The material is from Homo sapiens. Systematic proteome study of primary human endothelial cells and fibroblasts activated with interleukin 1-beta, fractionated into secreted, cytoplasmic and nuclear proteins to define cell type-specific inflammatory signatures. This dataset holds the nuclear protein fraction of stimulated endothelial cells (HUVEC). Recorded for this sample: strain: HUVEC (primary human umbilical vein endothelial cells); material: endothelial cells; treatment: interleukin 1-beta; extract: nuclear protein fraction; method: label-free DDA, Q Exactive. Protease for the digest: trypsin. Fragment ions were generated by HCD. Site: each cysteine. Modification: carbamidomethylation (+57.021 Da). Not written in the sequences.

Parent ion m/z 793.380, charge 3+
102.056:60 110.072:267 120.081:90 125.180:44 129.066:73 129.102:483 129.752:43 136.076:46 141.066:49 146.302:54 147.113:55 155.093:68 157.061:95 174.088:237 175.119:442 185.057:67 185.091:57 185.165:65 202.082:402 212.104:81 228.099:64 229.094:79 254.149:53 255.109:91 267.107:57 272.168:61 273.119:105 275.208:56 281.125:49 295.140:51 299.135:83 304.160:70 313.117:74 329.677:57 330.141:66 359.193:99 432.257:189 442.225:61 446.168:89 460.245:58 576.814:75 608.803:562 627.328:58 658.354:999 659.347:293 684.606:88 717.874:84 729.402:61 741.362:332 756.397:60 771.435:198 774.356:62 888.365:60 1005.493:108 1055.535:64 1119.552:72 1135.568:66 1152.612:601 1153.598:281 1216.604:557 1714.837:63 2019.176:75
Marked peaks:
- 175.119: y1 +R
- 304.160: y2 +E
- 432.257: y3 +K
- 658.354: y5 +PE
- 329.677: y5^2+
- 771.435: y6 +I
- 1005.493: y8 +SM(+15.99)
- 1119.552: y9 +N
- 1216.604: y10 +P
- 608.803: y10^2+
- 202.082: b2 +NS
- 273.119: b3 +A
- 185.057: b2-17
- 255.109: b3-18
- 174.088: a2
- 212.104: int. PN
- 229.094: int. NN
- 281.125: int. PNS-18
- 299.135: int. PNS
- 330.141: int. NNT
- 359.193: int. TSGL
- 446.168: int. PNSM(+15.99)
- 102.056: Imm-E
Putative peptide: NSANNTTTSGLTPNSM(+15.99)IPEKER
Assignment confidence: 0.90
Other candidates: none
Monoisotopic mass: 2377.1180 Da | Matched intensity: 52% | Cleavages seen: 10 of 21 | Precursor neutral mass: 2377.118 Da | Residues whose order the peaks leave open: N1-S2, N4-T12, S15-M16, P18-E19